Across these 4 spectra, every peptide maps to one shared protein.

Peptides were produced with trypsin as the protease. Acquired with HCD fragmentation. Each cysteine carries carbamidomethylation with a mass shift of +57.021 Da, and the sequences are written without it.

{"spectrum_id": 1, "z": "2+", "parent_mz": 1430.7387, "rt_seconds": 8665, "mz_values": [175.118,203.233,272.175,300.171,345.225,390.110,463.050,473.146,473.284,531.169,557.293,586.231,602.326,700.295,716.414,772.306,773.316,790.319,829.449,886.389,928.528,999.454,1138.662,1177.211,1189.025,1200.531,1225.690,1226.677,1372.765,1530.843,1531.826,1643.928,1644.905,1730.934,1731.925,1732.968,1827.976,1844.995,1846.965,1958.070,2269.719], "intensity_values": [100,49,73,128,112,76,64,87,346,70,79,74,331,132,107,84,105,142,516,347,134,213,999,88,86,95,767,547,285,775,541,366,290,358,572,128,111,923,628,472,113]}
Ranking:
1. LWCDNTLINSLTGFSPLVNIEQGLR | 0.99
Marked peaks: y10 = 1138.66, y17 = 1845.00, y14 = 1530.84, y11 = 1225.69, y16 iso1 = 1731.93, y7 = 829.45, y18 = 1958.07, y15 = 1643.93, y16 = 1730.93, b7-NH3 = 886.39, y4 = 473.28, y5 = 602.33, y12 = 1372.77, b8-NH3 = 999.45, b6 = 790.32, y8 = 928.53, b2 = 300.17, y3 = 345.23, y17-NH3 = 1827.98, y1 = 175.12, b10-NH3 = 1200.53, b6-H2O = 772.31, internal CDN = 390.11, a2 = 272.18

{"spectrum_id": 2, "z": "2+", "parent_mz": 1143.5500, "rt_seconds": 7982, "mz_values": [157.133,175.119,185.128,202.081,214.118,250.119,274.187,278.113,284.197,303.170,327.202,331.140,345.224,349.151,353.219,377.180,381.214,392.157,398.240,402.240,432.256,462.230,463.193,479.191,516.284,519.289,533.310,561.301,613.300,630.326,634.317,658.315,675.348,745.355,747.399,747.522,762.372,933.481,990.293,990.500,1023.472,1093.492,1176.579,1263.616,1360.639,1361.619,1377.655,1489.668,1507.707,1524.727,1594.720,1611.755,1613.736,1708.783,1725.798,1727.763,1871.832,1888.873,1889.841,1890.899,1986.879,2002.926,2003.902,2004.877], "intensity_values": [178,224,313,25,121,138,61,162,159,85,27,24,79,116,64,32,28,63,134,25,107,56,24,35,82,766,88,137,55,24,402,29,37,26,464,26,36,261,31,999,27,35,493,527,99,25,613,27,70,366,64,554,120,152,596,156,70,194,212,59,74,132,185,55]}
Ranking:
1. ALVNYNSFNSWGWLDSSAVR | 0.99
Marked peaks: y9 = 990.50, y5 = 519.29, y12 = 1377.66, y15 = 1725.80, y14 = 1611.76, y11 = 1263.62, y10 = 1176.58, y7 = 747.40, y6 = 634.32, y13 = 1524.73, b2 = 185.13, y8 = 933.48, y1 = 175.12, y16 = 1888.87, a2 = 157.13, internal NY = 278.11, b3 = 284.20, y15-NH3 = 1708.78, internal NY-CO = 250.12, b5 = 561.30, b4 = 398.24, internal VN = 214.12, internal NSF = 349.15, y4 = 432.26, y12-NH3 = 1360.64, a5 = 533.31, y3 = 345.22, y13-NH3 = 1507.71, y16-NH3 = 1871.83, y14-NH3 = 1594.72, internal NYN = 392.16, y2 = 274.19, b6 = 675.35, b7 = 762.37, b10-NH3 = 1093.49, internal NYNS = 479.19, internal VNY = 377.18, b6-NH3 = 658.32, b4-NH3 = 381.21, internal LVN = 327.20, b7-NH3 = 745.36, internal NS = 202.08, internal SWG = 331.14, internal NSFN = 463.19

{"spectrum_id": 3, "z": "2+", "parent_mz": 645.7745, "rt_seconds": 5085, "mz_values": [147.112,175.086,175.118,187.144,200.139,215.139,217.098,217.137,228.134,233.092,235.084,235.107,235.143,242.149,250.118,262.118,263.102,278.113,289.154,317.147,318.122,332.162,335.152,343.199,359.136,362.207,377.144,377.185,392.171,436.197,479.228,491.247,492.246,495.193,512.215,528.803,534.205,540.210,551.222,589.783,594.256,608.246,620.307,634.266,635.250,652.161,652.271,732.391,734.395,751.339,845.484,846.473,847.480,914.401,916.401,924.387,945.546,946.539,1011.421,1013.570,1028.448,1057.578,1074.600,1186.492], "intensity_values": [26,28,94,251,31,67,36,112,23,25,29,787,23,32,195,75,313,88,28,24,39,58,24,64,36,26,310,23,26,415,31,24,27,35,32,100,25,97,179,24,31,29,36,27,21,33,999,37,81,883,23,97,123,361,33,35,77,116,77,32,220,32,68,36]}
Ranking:
1. DFNYVTDTCR | 0.99
Marked peaks: y5 = 652.27, y6 = 751.34, a2 = 235.11, y3 = 436.20, y7 = 914.40, b2 = 263.10, b3 = 377.14, y8 = 1028.45, internal NY-CO = 250.12, y4 = 551.22, b4 = 540.21, y1 = 175.12, internal NY = 278.11, y8-NH3 = 1011.42, internal FN = 262.12, y2-NH3 = 318.12, b3-H2O = 359.14, a4 = 512.22, y5-H2O = 634.27, y2 = 335.15, y5-NH3 = 635.25

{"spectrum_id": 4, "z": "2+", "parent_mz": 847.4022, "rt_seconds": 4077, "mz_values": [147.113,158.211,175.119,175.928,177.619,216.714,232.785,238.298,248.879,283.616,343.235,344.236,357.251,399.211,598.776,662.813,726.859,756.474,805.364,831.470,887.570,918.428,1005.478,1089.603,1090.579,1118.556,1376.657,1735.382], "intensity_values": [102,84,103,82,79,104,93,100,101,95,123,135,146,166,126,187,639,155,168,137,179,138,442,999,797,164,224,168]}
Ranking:
1. GIM[Oxidation]GSNISIQYDSHR | 0.99
Marked peaks: y8 = 1005.48, y12 = 1376.66, y6 = 805.36, y3 = 399.21, y9 = 1118.56, y7 = 918.43, y1 = 175.12

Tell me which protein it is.
Probable UDP-glucose 4-epimerase (Bd1678, Q6MMF5, Bdellovibrio bacteriovorus).

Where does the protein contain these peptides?
ALVNYNSFNSWGWLDSSAVR (31-50), DFNYVTDTCR (212-221), GIMGSNISIQYDSHR (256-270), LWCDNTLINSLTGFSPLVNIEQGLR (281-305).

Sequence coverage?
21% coverage, from 70 of 327 residues.